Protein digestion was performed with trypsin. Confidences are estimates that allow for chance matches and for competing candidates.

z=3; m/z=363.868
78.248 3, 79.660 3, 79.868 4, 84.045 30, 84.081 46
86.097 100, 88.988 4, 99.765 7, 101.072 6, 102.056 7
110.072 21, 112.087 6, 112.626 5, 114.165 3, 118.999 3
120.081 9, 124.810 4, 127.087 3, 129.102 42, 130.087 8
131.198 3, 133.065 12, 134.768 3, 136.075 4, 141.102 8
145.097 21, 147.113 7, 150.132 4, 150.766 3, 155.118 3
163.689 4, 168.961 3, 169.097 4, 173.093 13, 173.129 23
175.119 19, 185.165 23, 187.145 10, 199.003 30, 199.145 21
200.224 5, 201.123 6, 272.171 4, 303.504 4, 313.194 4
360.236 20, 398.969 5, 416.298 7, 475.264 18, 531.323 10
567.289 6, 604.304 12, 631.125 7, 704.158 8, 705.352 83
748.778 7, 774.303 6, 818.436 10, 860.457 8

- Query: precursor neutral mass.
  First m/z − 1.00728, then × 3: 1088.582 Da.

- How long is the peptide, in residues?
  It contains 10 residues.

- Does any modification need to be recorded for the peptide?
  No, none.

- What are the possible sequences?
  1. ATVITEDGKR | 99%

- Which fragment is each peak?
  imm. L/I = 86.097; y6 = 705.352; imm. K-NH3 = 84.081; imm. E-H2O = 84.045; a2 = 145.097; y3 = 360.236; y1 = 175.119; y4 = 475.264; b2 = 173.093; y5 = 604.304; y7 = 818.436; imm. E = 102.056; imm. R-NH3 = 112.087

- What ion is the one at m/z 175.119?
  m/z 175.119 = y1; the last residue (R), charge 1+.

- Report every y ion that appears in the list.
  y1, y3, y4, y5, y6 and y7.

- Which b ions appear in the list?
  b2.

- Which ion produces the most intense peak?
  The signal at m/z 86.097 is annotated imm. L/I: the immonium ion of leucine or isoleucine.